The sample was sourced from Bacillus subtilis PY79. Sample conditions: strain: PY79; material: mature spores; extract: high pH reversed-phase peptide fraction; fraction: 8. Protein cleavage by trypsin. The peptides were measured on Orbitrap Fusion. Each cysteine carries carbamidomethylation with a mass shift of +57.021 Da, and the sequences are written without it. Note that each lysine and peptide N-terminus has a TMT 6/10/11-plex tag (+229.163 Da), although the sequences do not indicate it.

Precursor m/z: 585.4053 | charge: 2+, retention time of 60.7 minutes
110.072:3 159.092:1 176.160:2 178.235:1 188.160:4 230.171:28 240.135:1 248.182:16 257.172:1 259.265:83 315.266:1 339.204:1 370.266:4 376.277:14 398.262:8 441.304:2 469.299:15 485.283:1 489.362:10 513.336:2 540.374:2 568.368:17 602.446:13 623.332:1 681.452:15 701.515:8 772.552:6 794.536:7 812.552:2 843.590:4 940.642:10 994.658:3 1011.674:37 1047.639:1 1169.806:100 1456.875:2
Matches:
#1 PAAVLLK	near certain
Theoretical neutral mass: 1168.7949 Da
Precursor error: +1.0 ppm
Bonds covered: 6 of 6
From protein: Large ribosomal subunit protein uL11 (rplK, Q06796)
Protein positions: 74-80
Taxon: Bacillus subtilis
Precursor neutral mass: 1168.796 Da
Specificity: one end was not made by the enzyme
Stretches of unproven order: none
Fragment assignments: 376.277 y1 +K, 489.362 y2 +L, 602.446 y3 +L, 701.515 y4 +V, 772.552 y5 +A, 843.590 y6 +A, 398.262 b2 +PA, 469.299 b3 +A, 568.368 b4 +V, 681.452 b5 +L, 794.536 b6 +L, 370.266 a2, 441.304 a3, 540.374 a4, 1169.806 precursor, 230.171 tag ion